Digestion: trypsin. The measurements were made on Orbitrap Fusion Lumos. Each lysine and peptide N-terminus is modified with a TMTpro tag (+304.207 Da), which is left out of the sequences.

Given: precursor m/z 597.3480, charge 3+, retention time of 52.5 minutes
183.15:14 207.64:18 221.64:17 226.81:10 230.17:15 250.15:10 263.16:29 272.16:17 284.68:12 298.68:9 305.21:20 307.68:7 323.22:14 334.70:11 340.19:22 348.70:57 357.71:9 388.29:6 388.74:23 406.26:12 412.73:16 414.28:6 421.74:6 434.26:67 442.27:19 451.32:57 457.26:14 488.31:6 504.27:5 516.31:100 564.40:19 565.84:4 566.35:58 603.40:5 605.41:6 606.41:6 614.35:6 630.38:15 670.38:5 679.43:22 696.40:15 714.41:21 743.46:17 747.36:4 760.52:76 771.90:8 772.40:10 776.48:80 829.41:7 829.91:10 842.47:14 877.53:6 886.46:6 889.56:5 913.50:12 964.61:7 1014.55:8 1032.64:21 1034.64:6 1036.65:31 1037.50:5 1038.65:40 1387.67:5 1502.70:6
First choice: PNPTQATPIDK
Probability correct: 99%
Theoretical neutral mass: 1789.0231 Da
Error: -0.5 ppm
Intensity explained: 37%
Order not fixed by the main ion series: P1-N2, P3-T4
Annotated peaks: intact tag 305.21, y4²⁺ 388.74, y1 451.32, a2 488.31, b2 516.31, y2 566.35, y3 679.43, b4-H2O 696.40, b4 714.41, y4 776.48, b5 842.47, y5 877.53, b6 913.50, b7 1014.55